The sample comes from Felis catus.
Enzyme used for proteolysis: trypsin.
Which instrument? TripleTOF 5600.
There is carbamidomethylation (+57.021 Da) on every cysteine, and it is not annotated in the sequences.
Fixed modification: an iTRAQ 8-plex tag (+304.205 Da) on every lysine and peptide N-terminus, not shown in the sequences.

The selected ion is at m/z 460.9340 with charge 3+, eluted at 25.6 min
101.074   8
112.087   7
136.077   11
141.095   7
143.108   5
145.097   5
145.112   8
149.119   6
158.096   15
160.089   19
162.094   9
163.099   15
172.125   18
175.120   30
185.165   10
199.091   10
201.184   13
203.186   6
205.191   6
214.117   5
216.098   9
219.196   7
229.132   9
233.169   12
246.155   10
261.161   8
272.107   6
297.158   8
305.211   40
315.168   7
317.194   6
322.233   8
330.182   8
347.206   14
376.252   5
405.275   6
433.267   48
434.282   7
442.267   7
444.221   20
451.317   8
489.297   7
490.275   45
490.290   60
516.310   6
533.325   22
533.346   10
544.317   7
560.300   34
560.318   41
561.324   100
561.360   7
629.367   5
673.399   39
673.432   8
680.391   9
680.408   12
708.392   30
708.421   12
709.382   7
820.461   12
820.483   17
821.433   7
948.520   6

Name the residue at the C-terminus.
R, that is, arginine.

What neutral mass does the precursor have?
M = (m/z − 1.00728) × 3 = 1379.780 Da.

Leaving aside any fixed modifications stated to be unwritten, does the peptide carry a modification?
Negative.

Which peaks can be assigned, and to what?
112.087 imm. R-NH3
175.120 y1
214.117 VN internal
216.098 NT internal
229.132 y2-NH3
246.155 y2
261.161 FL internal
305.211 tag ion
347.206 y3
405.275 a1
433.267 b1
444.221 y4-NH3
490.290 b2
533.325 a3
560.318 y5
561.324 b3
673.399 y6
708.392 b4
820.461 y7
948.520 y9

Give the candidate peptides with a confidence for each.
QGAFLVNTAR (0.99)

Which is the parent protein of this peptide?
C-terminal binding protein 1 (CTBP1, A0ABI7VU61), residues 257 to 266.

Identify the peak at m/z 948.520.
That peak, m/z 948.520, is y9: the last 9 residues (GAFLVNTAR), charge 1+.